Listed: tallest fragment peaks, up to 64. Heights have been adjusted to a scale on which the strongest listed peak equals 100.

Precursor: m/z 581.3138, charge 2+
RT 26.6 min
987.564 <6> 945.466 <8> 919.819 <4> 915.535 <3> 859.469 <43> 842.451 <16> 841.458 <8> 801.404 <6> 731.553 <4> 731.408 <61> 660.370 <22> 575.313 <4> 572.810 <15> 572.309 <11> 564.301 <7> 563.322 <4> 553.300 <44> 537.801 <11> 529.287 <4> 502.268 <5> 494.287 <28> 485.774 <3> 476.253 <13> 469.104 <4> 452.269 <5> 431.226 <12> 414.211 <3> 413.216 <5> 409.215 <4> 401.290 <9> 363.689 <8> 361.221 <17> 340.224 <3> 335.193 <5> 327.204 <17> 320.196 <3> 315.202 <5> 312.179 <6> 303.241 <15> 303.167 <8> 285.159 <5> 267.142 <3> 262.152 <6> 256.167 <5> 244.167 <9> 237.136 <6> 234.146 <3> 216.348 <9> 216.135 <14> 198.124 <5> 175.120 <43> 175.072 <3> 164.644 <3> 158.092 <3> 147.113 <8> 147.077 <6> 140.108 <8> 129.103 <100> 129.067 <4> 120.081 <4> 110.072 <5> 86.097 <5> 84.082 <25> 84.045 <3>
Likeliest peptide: SSKQAK[Propionyl]DVSR
Match probability: 0.90
Molecular formula: C47H84N16O18; Theoretical neutral mass: 1160.6150 Da; Share of listed intensity explained: 52%; Bond coverage: 9 of 9; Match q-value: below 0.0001; From protein: Clathrin light chain A (CLTA, P09496); Residues: 224-233; Species: Homo sapiens; Stretches of unproven order: none
Peak identities:
ion	m/z
y1	175.120
y2	262.152
y3	361.221
y4	476.253
y5	660.370
y6	731.408
y7	859.469
y8	987.564
y8++	494.287
y9++	537.801
b2	175.072
b3	303.167
b4	431.226
b5	502.268
y1-NH3	158.092
y7-H2O	841.458
y8-NH3++	485.774
y9-NH3++	529.287
b3-H2O	285.159
b4-H2O	413.216
a2	147.077
precursor-H2O++	572.309
int SK-H2O	198.124
int SK	216.135
int AK[Propionyl]	256.167
Q-NH3 immonium	84.045
K-NH3 immonium	84.082
precursor-H2O++ isotope	572.810

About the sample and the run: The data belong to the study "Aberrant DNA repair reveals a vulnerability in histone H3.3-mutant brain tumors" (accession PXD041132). Taxonomy: Homo sapiens. The study asks how pediatric glioma histone H3.3 mutations (K27M, G34R, G34V) affect histone modifications alongside aberrant DNA repair. U2OS cells expressing SNAP-tagged wild-type or mutant H3.3 were extracted, and histone bands were profiled for post-translational modifications by label-free LC-MS/MS, with solvent blanks included. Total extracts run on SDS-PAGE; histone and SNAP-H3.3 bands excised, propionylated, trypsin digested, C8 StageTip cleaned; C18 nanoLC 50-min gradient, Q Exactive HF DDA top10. Sample conditions: strain: U2OS; material: cells (histone gel bands from total extract). The enzyme used for digestion was trypsin. Fragment spectra were generated by HCD and measured on Q Exactive HF.